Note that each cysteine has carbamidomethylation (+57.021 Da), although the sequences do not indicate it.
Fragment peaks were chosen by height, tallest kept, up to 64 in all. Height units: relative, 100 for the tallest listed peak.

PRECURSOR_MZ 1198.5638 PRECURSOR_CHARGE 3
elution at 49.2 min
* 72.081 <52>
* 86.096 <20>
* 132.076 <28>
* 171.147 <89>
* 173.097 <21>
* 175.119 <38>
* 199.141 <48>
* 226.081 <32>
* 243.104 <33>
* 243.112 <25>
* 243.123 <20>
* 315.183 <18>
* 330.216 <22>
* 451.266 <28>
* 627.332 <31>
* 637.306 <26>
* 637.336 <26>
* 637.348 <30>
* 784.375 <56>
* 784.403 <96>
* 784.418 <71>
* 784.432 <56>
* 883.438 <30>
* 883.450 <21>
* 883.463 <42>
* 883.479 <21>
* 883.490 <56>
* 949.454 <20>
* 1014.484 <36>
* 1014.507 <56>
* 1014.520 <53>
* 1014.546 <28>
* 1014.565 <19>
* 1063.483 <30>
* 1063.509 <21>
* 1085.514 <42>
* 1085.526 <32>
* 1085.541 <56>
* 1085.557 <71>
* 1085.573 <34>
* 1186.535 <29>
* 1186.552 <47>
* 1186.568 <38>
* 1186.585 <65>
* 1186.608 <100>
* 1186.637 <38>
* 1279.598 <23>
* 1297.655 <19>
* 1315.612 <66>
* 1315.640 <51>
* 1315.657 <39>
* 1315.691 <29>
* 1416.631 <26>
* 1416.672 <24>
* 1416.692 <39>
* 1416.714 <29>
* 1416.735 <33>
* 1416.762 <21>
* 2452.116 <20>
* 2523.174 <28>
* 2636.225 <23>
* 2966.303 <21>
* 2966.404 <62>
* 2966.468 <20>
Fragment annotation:
imm. V	72.08
imm. L/I	86.10
a2	171.15
y1	175.12
b2	199.14
y3	451.27
y5	637.34
y6	784.40
y7	883.46
y8	1014.51
y9	1085.54
y10	1186.59
b12	1297.66
y11	1315.64
y12	1416.69
Interpretation: VVNQADNSELARYDLSEDASTETAMVFGELYR [very likely]
Modifications: none
Explained intensity: 30%
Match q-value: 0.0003

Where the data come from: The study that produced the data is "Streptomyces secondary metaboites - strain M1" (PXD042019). The sample was sourced from Streptomyces globisporus. The sample: strain: M1 (rhizosphere isolate); material: mycelium (intracellular proteins); time: 3 days; extract: tryptic/Lys-C peptides of TCA-precipitated protein. Protease used: trypsin. Measured on TripleTOF 5600.